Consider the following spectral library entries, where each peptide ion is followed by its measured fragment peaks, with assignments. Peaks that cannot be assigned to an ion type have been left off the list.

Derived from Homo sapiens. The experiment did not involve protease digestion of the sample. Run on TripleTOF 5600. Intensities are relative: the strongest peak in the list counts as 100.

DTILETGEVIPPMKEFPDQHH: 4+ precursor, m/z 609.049
110.0740 = 11 <imm H>, 156.0780 = 10 <y1>, 312.1570 = 21 <b3-18>, 317.1440 = 12 <y5^2>,
330.1640 = 11 <b3>, 341.1490 = 9 <PDQ internal>, 421.1920 = 10 <y3>, 454.2470 = 10 <PPMK internal>,
454.8860 = 15 <y11^3>, 633.2760 = 22 <y5>, 633.2940 = 12 <y10^2>, 633.3100 = 10 <PMKEF internal>,
681.8280 = 100 <y11^2>, 730.3710 = 12 <b7>, 780.3380 = 14 <y6>, 859.4020 = 28 <b8>,
940.4690 = 15 <b9-18>, 958.4710 = 57 <b9>, 1265.5750 = 19 <y10>, 1362.6281 = 33 <y11>,
1861.8540 = 15 <y16>
How sure: 99%